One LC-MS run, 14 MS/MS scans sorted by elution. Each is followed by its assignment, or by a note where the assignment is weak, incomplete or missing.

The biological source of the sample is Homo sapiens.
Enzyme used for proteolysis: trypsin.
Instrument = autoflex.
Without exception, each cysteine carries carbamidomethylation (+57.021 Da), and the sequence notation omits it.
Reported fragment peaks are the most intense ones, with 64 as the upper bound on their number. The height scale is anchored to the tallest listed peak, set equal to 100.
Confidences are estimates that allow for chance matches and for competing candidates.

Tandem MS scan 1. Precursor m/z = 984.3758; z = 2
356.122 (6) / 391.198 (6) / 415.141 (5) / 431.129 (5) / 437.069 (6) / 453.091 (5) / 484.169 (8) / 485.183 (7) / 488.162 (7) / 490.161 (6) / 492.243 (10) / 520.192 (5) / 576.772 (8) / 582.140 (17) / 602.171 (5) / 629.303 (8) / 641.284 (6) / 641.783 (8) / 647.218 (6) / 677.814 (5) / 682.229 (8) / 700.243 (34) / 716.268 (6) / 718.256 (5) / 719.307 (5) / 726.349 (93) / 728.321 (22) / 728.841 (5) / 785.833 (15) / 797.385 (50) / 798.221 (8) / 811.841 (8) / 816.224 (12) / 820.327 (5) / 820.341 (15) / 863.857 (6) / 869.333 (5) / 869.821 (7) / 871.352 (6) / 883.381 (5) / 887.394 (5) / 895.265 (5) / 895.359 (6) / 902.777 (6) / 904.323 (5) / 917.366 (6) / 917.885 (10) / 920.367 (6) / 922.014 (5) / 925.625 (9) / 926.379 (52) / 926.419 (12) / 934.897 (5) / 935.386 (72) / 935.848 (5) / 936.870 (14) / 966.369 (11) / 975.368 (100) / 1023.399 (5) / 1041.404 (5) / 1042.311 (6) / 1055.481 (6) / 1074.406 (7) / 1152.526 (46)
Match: ETS(+79.97)DSSEPEEAPHTTDR
Confidence: 98%
Peak identities: 391.198 is y3 | 415.141 is b4-H3PO4 | 492.243 is y4 | 576.772 is y10++ | 582.140 is b5-H2O | 629.303 is y5 | 641.284 is y11++ | 641.783 is y11++ isotope | 718.256 is b7-H3PO4 | 719.307 is y13-H2O++ | 726.349 is y6 | 728.321 is y13++ | 785.833 is y14++ | 797.385 is y7 | 798.221 is b7-H2O | 816.224 is b7 | 820.341 is y15-H3PO4++ | 869.333 is y15++ | 895.265 is b8-H2O | 926.419 is y8 | 935.386 is prec-H3PO4++ | 975.368 is prec-H2O++ | 1042.311 is b9 | 1055.481 is y9 | 1152.526 is y10

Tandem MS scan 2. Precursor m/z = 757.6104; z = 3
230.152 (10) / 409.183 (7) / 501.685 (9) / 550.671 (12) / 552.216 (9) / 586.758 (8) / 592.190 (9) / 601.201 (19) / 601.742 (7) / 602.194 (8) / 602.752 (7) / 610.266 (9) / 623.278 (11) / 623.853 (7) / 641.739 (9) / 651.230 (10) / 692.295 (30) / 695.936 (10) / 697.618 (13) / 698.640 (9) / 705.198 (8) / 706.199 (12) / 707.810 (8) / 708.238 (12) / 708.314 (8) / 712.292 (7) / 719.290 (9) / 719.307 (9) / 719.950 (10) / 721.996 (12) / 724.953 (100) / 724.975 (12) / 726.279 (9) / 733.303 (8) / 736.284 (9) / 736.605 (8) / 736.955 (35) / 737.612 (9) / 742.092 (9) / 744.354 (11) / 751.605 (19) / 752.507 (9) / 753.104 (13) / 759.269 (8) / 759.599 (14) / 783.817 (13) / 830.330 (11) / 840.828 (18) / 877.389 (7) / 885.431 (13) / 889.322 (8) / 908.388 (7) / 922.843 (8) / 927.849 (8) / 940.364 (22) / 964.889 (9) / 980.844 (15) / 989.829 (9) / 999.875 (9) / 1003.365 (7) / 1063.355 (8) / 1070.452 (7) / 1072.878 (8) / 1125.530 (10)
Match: RVS(+79.97)S(+79.97)DEEHTVDSCISDM(+15.99)K
Confidence: 90%
Peak identities: 230.152 is y2-CH4SO | 409.183 is y3 | 501.685 is b8-H3PO4++ | 550.671 is b8++ | 552.216 is b9-H3PO4++ | 592.190 is b9-H2O++ | 601.201 is b9++ | 601.742 is b10-H3PO4++ | 641.739 is b10-H2O++ | 705.198 is b5 | 708.238 is b11++ | 719.307 is y12++ | 724.953 is prec-H3PO4+++ | 736.284 is prec-CH4SO+++ | 751.605 is prec-H2O+++ | 783.817 is y13++ | 922.843 is b15-H2O++ | 940.364 is b16-H3PO4++ | 980.844 is b16-NH3++ | 1070.452 is y9

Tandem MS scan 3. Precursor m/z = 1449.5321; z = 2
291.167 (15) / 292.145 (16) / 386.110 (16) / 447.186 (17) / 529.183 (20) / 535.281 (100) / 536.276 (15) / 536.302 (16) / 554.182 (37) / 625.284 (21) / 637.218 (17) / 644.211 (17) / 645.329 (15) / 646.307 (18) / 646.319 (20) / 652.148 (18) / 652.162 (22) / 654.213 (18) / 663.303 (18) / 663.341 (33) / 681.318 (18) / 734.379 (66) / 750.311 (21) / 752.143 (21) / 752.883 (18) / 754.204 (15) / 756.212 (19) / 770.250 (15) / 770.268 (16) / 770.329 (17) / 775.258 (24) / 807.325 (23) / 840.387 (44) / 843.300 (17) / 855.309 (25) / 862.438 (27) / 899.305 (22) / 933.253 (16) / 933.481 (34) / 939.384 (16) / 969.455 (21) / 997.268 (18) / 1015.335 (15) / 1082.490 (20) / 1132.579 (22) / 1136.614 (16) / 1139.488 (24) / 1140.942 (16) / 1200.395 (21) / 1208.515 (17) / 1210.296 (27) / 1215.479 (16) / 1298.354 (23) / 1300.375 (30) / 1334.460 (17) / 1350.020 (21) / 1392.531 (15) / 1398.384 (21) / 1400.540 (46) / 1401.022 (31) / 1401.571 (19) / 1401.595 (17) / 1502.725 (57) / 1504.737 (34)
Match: S(+79.97)GDS(+79.97)DQTDEDGEPGSEAQAQAQPFGSK
Confidence: 75%
Other possibilities: S(+79.97)GDSDQT(+79.97)DEDGEPGSEAQAQAQPFGSK (confidence 10%)
Same sequence; the site is what is uncertain.
Peak identities, assuming the first: 291.167 is y3 | 535.281 is y5 | 645.329 is y6-H2O | 646.319 is y6-NH3 | 652.162 is b6-H3PO4 | 663.341 is y6 | 734.379 is y7 | 862.438 is y8 | 933.481 is y9 | 997.268 is b9-H3PO4 | 1132.579 is y11 | 1210.296 is b10 | 1298.354 is b12-H3PO4 | 1400.540 is prec-H3PO4++ | 1502.725 is y15

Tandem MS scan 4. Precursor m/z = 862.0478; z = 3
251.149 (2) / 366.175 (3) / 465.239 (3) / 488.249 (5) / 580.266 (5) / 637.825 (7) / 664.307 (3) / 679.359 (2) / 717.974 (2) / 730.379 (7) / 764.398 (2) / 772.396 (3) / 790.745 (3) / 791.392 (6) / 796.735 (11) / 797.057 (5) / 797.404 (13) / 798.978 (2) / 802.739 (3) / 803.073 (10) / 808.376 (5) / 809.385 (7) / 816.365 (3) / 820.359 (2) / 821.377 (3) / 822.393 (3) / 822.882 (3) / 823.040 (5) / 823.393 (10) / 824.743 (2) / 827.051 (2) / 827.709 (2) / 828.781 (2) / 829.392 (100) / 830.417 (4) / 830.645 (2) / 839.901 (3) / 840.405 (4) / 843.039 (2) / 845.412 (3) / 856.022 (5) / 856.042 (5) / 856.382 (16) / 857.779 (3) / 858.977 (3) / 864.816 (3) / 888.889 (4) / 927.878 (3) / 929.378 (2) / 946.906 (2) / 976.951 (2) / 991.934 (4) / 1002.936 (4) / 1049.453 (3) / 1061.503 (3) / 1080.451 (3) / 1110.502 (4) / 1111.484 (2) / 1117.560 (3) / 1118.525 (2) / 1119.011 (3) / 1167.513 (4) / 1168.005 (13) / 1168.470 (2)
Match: HLDVDLDRQS(+79.97)LS(+79.97)SIDKNPSER
Confidence: 50%
Other possibilities: HLDVDLDRQS(+79.97)LSS(+79.97)IDKNPSER (confidence 40%); HLDVDLDRQSLS(+79.97)S(+79.97)IDKNPSER (confidence 5%)
Same sequence; the site is what is uncertain.
Peak identities, assuming the first: 251.149 is b2 | 366.175 is b3 | 465.239 is b4 | 488.249 is y4 | 580.266 is b5 | 637.825 is b11-H3PO4++ | 730.379 is y6 | 808.376 is b7 | 816.365 is y20+++ | 821.377 is b14-H3PO4++ | 829.392 is prec-H3PO4+++ | 839.901 is y14-H3PO4++ | 840.405 is y14-H3PO4++ isotope | 845.412 is y7 | 856.042 is prec-H2O+++ | 856.382 is prec-NH3+++ | 888.889 is y14++ | 927.878 is b15++ | 991.934 is b16++ | 1002.936 is y16++ | 1118.525 is y19-H3PO4++ | 1167.513 is y19++

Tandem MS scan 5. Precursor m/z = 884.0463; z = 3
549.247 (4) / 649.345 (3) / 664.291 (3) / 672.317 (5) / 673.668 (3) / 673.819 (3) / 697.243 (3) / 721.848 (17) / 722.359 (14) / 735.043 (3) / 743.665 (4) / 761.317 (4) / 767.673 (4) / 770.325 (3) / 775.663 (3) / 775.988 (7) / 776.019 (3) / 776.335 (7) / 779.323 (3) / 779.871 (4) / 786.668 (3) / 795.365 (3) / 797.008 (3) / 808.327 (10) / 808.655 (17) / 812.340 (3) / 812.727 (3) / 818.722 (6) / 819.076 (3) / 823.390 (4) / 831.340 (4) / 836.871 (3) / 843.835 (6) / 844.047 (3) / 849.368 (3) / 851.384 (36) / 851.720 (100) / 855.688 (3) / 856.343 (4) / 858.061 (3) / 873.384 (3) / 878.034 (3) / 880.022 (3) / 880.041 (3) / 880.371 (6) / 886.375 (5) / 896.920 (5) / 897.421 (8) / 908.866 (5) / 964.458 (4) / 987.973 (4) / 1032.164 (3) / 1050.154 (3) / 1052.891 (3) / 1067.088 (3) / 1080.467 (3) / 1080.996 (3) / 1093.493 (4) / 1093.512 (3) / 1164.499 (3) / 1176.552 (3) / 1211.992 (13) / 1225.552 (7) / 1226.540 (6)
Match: KVPS(+79.97)EAS(+79.97)FSDVHLEEGESNSLTK
Confidence: 45%
Other possibilities: KVPS(+79.97)EASFS(+79.97)DVHLEEGESNSLTK (confidence 30%); KVPSEAS(+79.97)FS(+79.97)DVHLEEGESNSLTK (confidence 10%)
Same sequence; the site is what is uncertain.
Peak identities, assuming the first: 649.345 is y6 | 672.317 is y12++ | 721.848 is y13++ | 761.317 is b7-H3PO4 | 770.325 is b13-H2O++ | 779.323 is b13++ | 843.835 is b14++ | 851.384 is prec-H3PO4+++ | 851.720 is prec-H3PO4+++ isotope | 878.034 is prec-H2O+++ | 964.458 is y9 | 1093.493 is y10 | 1211.992 is y21++

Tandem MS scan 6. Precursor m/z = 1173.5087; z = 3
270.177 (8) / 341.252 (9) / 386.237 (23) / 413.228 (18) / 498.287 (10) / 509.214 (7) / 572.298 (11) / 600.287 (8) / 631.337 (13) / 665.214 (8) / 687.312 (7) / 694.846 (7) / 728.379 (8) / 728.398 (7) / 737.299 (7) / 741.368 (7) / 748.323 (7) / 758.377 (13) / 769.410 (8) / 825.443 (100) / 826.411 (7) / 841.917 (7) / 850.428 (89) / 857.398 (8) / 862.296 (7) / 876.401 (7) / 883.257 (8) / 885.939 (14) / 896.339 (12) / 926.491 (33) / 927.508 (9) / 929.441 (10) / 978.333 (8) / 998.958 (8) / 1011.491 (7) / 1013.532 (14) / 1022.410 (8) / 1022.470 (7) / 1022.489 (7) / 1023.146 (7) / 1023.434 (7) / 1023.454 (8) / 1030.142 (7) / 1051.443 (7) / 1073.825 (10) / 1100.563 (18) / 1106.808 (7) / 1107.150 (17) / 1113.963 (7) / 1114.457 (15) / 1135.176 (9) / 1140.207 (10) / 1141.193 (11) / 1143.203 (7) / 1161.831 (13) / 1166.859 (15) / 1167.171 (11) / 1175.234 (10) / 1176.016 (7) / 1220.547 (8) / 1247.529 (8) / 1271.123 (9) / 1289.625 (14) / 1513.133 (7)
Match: VGIVEPSSATS(+79.97)GDS(+79.97)DDAAPSGSGTLSSTPPSASPAAK
Confidence: 20%
Other possibilities: VGIVEPSSAT(+79.97)S(+79.97)GDSDDAAPSGSGTLSSTPPSASPAAK (confidence 10%); VGIVEPSSAT(+79.97)SGDS(+79.97)DDAAPSGSGTLSSTPPSASPAAK (confidence 10%); VGIVEPS(+79.97)SATS(+79.97)GDSDDAAPSGSGTLSSTPPSASPAAK (confidence 5%)
Same sequence; the site is what is uncertain.
Peak identities, assuming the first: 270.177 is b3 | 386.237 is y4 | 413.228 is y9++ | 498.287 is b5 | 631.337 is y7 | 728.398 is y8 | 758.377 is y17++ | 769.410 is b8 | 825.443 is y9 | 841.917 is y19-NH3++ | 850.428 is y19++ | 885.939 is y20++ | 926.491 is y10 | 1013.532 is y11 | 1100.563 is y12

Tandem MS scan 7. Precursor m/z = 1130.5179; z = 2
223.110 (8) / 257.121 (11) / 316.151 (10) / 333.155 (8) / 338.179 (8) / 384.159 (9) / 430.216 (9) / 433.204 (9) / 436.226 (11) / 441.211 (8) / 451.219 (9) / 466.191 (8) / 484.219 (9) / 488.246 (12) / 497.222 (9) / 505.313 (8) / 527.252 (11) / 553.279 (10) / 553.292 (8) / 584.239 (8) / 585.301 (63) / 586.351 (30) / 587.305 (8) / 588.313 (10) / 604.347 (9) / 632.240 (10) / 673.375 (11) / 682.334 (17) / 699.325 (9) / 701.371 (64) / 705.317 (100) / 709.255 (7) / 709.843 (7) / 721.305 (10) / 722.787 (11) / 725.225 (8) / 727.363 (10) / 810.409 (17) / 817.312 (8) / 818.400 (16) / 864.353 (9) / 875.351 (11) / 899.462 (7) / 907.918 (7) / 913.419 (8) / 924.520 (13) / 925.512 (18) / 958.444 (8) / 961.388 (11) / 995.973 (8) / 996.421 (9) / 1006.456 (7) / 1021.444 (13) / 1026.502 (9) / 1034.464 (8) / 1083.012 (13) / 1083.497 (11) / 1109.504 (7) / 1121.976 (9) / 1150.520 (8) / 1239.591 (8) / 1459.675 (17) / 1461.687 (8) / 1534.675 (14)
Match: SYLYLSPSGNSS(+79.97)PPGSPTLQK
Confidence: 60%
Other possibilities: SYLYLS(+79.97)PSGNSSPPGSPTLQK (confidence 15%); SYLYLSPSGNS(+79.97)SPPGSPTLQK (confidence 10%)
Same sequence; the site is what is uncertain.
Peak identities, assuming the first: 223.110 is a2 | 527.252 is b4 | 586.351 is y5 | 673.375 is y6 | 727.363 is b6 | 924.520 is y9

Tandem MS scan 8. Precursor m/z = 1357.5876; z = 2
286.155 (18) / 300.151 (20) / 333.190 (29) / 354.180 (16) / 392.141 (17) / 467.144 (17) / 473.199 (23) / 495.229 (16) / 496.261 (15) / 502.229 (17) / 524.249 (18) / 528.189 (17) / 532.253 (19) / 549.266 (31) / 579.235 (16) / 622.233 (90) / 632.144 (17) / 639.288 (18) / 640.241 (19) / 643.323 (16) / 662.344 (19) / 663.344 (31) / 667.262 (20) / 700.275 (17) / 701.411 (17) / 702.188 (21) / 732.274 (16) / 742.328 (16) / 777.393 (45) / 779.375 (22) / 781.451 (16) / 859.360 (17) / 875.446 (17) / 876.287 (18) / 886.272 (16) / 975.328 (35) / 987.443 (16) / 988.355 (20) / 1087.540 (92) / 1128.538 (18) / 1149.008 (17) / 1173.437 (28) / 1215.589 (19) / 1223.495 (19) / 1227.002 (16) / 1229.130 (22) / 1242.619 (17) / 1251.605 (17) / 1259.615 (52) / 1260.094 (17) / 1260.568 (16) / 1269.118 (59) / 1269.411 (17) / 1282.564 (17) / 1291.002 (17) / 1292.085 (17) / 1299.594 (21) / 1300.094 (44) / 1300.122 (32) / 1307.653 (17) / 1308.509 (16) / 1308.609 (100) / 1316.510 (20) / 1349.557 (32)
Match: RQS(+79.97)STPS(+79.97)APELGQQPDVNISEWK
Confidence: 25%
Other possibilities: RQS(+79.97)ST(+79.97)PSAPELGQQPDVNISEWK (confidence 25%); RQS(+79.97)S(+79.97)TPSAPELGQQPDVNISEWK (confidence 15%); RQSS(+79.97)T(+79.97)PSAPELGQQPDVNISEWK (confidence 10%)
Same sequence; the site is what is uncertain.
Peak identities, assuming the first: 300.151 is int. ELG | 333.190 is y2 | 354.180 is b3-H3PO4 | 549.266 is y4 | 622.233 is b5-H2O | 640.241 is b5 | 662.344 is y5 | 875.446 is y7 | 886.272 is b7-H2O | 975.328 is b8 | 1087.540 is y9 | 1215.589 is y10 | 1308.609 is prec-H3PO4++

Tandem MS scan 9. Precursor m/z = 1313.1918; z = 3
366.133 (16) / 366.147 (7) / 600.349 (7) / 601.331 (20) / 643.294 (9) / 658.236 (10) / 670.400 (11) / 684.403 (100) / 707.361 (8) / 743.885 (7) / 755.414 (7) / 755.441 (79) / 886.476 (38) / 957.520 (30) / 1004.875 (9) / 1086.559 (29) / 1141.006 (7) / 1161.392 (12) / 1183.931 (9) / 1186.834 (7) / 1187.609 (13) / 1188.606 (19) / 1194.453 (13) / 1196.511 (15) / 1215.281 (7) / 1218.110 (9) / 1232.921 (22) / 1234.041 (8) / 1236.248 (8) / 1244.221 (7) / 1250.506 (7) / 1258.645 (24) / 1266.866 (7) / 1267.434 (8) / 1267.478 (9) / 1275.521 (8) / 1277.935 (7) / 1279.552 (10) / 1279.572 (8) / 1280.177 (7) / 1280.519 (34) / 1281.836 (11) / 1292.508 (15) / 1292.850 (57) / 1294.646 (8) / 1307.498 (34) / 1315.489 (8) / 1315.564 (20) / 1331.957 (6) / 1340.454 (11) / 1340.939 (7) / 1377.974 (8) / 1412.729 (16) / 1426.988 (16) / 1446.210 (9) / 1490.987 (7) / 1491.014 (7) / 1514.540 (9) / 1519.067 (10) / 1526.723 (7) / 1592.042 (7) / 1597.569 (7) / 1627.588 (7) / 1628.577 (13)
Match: IDEPSTPYHS(+79.97)M(+15.99)MGDDEDACSDTEATEAMAPDILAR
Confidence: 30%
Other possibilities: IDEPSTPYHSM(+15.99)MGDDEDACS(+79.97)DTEATEAMAPDILAR (confidence 20%); IDEPST(+79.97)PYHSM(+15.99)MGDDEDACSDTEATEAMAPDILAR (confidence 10%); IDEPSTPY(+79.97)HSM(+15.99)MGDDEDACSDTEATEAMAPDILAR (confidence 10%)
Same sequence; the site is what is uncertain.
Peak identities, assuming the first: 643.294 is b6 | 684.403 is y6 | 755.441 is y7 | 886.476 is y8 | 957.520 is y9 | 1086.559 is y10 | 1187.609 is y11 | 1188.606 is y11 isotope | 1258.645 is y12 | 1280.519 is prec-H3PO4+++ | 1292.508 is y24++ | 1307.498 is prec-NH3+++ | 1340.454 is b23++ | 1491.014 is b26++ | 1592.042 is b28++ | 1627.588 is b29++

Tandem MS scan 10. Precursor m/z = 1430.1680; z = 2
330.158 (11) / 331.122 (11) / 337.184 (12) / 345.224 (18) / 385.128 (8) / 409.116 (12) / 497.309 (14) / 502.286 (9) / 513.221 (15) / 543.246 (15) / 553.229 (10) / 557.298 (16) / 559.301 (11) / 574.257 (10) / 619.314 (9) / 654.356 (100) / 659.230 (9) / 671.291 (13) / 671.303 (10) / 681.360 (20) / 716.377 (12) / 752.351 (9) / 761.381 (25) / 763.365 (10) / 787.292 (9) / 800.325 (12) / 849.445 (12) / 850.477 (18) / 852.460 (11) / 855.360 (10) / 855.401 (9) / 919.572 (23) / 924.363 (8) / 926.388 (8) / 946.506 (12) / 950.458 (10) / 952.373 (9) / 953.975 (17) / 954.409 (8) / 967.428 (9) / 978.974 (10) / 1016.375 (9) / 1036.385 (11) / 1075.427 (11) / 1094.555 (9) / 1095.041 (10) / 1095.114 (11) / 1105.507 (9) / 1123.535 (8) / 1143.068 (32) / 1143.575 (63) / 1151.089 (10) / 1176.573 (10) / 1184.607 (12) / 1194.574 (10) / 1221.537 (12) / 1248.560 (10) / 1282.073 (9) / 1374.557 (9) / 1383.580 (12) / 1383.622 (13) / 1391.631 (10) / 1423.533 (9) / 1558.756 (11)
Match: T(+79.97)YETPPPSPGLDPTFSNQPVPPDAVR
Confidence: 45%
Other possibilities: TYET(+79.97)PPPSPGLDPTFSNQPVPPDAVR (confidence 40%)
Same sequence; the site is what is uncertain.
Peak identities, assuming the first: 345.224 is y3 | 557.298 is y5 | 574.257 is b5-H3PO4 | 654.356 is y6 | 671.303 is b6-H3PO4 | 850.477 is y8 | 953.975 is y18++ | 1094.555 is y21++ | 1143.068 is y22++ | 1143.575 is y22++ isotope | 1184.607 is y23-H2O++

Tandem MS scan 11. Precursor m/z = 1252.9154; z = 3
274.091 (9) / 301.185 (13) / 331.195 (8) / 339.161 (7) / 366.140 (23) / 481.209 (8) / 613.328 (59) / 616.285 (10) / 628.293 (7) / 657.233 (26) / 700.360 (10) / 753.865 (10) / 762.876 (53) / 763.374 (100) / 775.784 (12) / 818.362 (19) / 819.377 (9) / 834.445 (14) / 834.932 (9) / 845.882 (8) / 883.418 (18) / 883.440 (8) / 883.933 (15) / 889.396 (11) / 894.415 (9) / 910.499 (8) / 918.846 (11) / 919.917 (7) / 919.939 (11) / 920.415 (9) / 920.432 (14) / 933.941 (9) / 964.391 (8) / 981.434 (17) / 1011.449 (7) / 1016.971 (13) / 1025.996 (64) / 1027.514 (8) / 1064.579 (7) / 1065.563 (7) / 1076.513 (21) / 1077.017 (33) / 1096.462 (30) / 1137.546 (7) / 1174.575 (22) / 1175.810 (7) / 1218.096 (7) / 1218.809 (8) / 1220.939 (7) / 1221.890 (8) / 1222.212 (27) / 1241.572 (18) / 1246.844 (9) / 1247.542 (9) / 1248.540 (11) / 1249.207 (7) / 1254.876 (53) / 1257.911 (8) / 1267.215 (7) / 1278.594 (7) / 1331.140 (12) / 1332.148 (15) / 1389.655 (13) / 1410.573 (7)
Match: AM(+15.99)VADNSLYDPESPVTPSTPGSPPVS(+79.97)PGPLSPGGTPGK
Confidence: 90%
Peak identities: 301.185 is y3 | 613.328 is y7 | 616.285 is y13++ | 700.360 is y8 | 753.865 is y16-H2O++ | 762.876 is y16++ | 818.362 is b8 | 834.445 is y19-H3PO4++ | 883.440 is y19++ | 910.499 is y10 | 933.941 is y20++ | 964.391 is b9-NH3 | 981.434 is b9 | 1016.971 is y22-H2O++ | 1025.996 is y22++ | 1027.514 is y23-H3PO4++ | 1064.579 is y12 | 1076.513 is y23++ | 1077.017 is y23++ isotope | 1096.462 is b10 | 1174.575 is y25++ | 1218.096 is y26++ | 1331.140 is y28++

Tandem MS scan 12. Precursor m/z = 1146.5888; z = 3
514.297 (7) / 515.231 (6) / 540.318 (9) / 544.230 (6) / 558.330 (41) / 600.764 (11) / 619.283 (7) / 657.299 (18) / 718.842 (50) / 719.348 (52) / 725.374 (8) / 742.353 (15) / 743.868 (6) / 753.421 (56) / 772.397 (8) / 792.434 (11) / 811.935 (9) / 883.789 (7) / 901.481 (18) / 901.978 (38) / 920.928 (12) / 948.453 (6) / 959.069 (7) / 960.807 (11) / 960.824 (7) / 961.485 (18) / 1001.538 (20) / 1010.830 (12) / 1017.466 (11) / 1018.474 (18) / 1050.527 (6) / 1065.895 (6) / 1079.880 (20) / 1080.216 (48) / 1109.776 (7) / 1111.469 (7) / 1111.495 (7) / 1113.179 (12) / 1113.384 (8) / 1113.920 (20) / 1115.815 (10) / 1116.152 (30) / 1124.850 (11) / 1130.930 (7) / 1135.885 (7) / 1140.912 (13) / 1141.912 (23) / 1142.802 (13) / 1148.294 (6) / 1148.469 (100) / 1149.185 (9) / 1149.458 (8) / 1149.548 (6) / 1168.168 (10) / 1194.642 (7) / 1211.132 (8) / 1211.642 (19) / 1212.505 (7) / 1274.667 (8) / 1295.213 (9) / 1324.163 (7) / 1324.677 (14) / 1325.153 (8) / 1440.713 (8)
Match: TVPLFPHPPVPSLSTSESKPPPQPS(+79.97)PPTSPVR
Confidence: 60%
Peak identities: 540.318 is b5-H2O | 558.330 is b5 | 718.842 is y13++ | 719.348 is y13++ isotope | 753.421 is y7 | 792.434 is b7 | 1001.538 is b19++ | 1017.466 is y9 | 1079.880 is y30+++ | 1080.216 is y30+++ isotope | 1113.920 is prec-H3PO4+++ | 1140.912 is prec-NH3+++ | 1211.132 is b23++ | 1211.642 is b23++ isotope | 1274.667 is y25-H3PO4++ | 1440.713 is y27++

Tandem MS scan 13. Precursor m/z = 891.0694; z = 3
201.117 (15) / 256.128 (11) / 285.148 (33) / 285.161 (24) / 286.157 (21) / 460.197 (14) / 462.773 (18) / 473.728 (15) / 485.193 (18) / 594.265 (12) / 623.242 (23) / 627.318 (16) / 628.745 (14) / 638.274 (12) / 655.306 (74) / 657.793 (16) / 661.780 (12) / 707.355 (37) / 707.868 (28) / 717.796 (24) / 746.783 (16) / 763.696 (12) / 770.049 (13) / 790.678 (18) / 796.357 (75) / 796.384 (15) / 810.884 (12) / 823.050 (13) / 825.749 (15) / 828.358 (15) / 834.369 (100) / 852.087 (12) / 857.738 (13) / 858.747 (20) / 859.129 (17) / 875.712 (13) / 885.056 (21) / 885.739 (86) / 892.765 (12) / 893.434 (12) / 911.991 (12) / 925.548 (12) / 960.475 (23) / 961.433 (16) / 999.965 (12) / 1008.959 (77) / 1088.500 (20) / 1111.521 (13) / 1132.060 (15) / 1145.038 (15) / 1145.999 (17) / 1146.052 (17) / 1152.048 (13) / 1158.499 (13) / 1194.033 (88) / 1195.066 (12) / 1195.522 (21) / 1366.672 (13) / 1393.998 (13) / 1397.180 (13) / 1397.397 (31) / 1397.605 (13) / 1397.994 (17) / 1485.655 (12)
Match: GLNPDGTPALSTLGGFS(+79.97)PAS(+79.97)KPSSPR
Confidence: 20%
Other possibilities: GLNPDGTPALSTLGGFS(+79.97)PASKPSS(+79.97)PR (confidence 15%); GLNPDGTPALSTLGGFS(+79.97)PASKPS(+79.97)SPR (confidence 10%); GLNPDGTPALSTLGGFSPASKPS(+79.97)S(+79.97)PR (confidence 5%)
Same sequence; the site is what is uncertain.
Peak identities, assuming the first: 256.128 is int. GTP | 285.161 is b3 | 638.274 is b7-NH3 | 655.306 is b7 | 717.796 is y13++ | 999.965 is y19-H2O++ | 1008.959 is y19++ | 1145.038 is y23-H3PO4++ | 1194.033 is y23++

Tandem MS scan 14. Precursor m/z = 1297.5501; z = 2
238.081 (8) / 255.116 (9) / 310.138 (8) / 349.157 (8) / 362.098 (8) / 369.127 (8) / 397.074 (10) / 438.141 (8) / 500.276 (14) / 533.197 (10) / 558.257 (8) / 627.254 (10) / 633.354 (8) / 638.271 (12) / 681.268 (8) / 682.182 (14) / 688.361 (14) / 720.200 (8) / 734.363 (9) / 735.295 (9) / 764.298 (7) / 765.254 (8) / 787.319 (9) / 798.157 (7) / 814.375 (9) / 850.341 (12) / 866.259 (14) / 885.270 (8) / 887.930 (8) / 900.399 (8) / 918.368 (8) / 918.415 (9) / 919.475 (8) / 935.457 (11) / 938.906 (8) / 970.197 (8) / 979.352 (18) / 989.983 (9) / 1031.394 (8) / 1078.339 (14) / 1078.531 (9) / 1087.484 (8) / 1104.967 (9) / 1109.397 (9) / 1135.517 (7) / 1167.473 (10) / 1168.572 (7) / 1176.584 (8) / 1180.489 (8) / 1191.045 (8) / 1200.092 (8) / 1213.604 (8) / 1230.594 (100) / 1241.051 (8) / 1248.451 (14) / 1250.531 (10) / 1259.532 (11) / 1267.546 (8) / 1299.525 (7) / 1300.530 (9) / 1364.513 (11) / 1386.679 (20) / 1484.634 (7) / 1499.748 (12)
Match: S(+79.97)FNSDS(+79.97)PSIIGVPSETQTSPVER
Confidence: 40%
Other possibilities: SFNS(+79.97)DS(+79.97)PSIIGVPSETQTSPVER (confidence 25%); SFNSDS(+79.97)PS(+79.97)IIGVPSETQTSPVER (confidence 10%); S(+79.97)FNSDSPS(+79.97)IIGVPSETQTSPVER (confidence 5%)
Same sequence; the site is what is uncertain.
Peak identities, assuming the first: 500.276 is y4 | 533.197 is b5-H3PO4 | 688.361 is y6 | 1167.473 is b11-H3PO4 | 1230.594 is y11 | 1364.513 is b12 | 1386.679 is y13 | 1499.748 is y14